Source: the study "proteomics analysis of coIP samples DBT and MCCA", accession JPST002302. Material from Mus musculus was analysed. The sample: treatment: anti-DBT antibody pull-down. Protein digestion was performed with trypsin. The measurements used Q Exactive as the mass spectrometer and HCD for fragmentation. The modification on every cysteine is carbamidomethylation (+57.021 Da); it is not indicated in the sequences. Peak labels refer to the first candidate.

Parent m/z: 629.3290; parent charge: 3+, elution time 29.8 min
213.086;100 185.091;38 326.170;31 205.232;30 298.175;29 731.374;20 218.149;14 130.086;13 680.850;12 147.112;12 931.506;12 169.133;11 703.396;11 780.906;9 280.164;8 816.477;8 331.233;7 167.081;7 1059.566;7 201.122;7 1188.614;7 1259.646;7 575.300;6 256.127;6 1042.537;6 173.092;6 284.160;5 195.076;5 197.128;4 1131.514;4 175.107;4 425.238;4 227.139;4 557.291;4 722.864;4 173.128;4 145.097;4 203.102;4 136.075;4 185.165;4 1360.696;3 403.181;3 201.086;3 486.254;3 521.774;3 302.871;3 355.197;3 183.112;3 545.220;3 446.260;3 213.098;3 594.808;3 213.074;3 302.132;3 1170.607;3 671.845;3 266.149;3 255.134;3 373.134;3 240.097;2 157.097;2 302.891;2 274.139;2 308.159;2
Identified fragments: b2 at 213.086; a2 at 185.091; b3 at 326.170; a3 at 298.175; y13^2+ at 731.374; y2 at 218.149; y1-NH3 at 130.086; y12^2+ at 680.850; y1 at 147.112; y8 at 931.506; y6 at 703.396; y14^2+ at 780.906; y7 at 816.477; y3 at 331.233; y9 at 1059.566; y2-NH3 at 201.122; y10 at 1188.614; y11 at 1259.646; y5 at 575.300; internal TTA-H2O at 256.127; y9-NH3 at 1042.537; internal TA at 173.092; b2-H2O at 195.076; internal TT-CO at 175.107; b4 at 425.238; y5-H2O at 557.291; y13-NH3^2+ at 722.864; internal TA-CO at 145.097; internal TT at 203.102; y12 at 1360.696; internal TTAE at 403.181; internal AE at 201.086; internal DIKE at 486.254; y9-NH3^2+ at 521.774; y4 at 446.260; y10^2+ at 594.808; internal TAE at 302.132; y10-H2O at 1170.607; y12-H2O^2+ at 671.845; internal EQD at 373.134; internal TTA at 274.139; b3-H2O at 308.159
Top candidate: (+26)-EGIVTTAEQDIKEDIAK
How sure: 90%
Modified residues: an acetaldehyde adduct on the N-terminus
Calculated mass: 1884.9680 Da
Precursor error: -1.5 ppm
Bond coverage: 15 of 16
Protein match: Heat shock protein 75 kDa, mitochondrial (Trap1, Q9CQN1)
Protein positions: 452-468
Protein's organism: Mus musculus
Observed mass: 1884.965 Da